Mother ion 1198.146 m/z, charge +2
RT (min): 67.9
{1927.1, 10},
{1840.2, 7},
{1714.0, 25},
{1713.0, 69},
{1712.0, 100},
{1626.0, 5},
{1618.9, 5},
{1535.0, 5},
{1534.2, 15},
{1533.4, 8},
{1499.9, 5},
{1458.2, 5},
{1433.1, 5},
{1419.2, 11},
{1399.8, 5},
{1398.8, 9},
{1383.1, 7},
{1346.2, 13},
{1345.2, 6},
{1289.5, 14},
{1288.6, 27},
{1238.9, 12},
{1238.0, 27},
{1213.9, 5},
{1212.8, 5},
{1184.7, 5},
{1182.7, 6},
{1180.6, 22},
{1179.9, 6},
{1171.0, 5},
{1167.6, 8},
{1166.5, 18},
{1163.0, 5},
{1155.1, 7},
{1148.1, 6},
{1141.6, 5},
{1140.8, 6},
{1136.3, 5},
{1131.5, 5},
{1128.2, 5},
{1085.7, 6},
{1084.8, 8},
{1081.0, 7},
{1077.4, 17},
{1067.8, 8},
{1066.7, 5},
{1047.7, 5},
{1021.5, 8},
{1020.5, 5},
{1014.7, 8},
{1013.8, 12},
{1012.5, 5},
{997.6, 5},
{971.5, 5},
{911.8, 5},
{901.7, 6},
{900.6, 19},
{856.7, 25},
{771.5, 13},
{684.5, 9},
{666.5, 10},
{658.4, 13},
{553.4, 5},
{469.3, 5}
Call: ELLLSQPDTGEQALEIAEALVR (confident, 99%)
Modified residues: none
Intensity explained: 50%
Backbone bonds with an ion: 11 of 21
Protein match: Protein RecA (recA, P16971)
Location: 111-132
Neutral mass: 2394.277 Da
Peptide ends: one end was not made by the enzyme
Annotated peaks: b4 at 469.3, y6 at 658.4, b6-H2O at 666.5, b6 at 684.5, y7 at 771.5, y16 2+ at 856.7, y8 at 900.6, y8 13C at 901.7, b9 at 997.6, y9 at 1013.8, y9 13C at 1014.7, y10-H2O at 1066.7, y20 2+ at 1077.4, y10 at 1084.8, y10 13C at 1085.7, y11 at 1212.8, y13 at 1398.8, y13 13C at 1399.8, y14 at 1499.9, y16 at 1712.0, y16 13C at 1713.0, y18 at 1927.1

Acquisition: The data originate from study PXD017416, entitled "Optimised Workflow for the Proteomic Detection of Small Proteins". The sample originates from Bacillus subtilis subsp. subtilis str. 168. Experimental condition: strain: 168 trp+; material: cells (intracellular proteins); extract: Arg-C digest; method: LTQ Orbitrap Elite, CID. Fragmentation | CID. Low-resolution MS/MS; allow 0.5 m/z on fragment masses.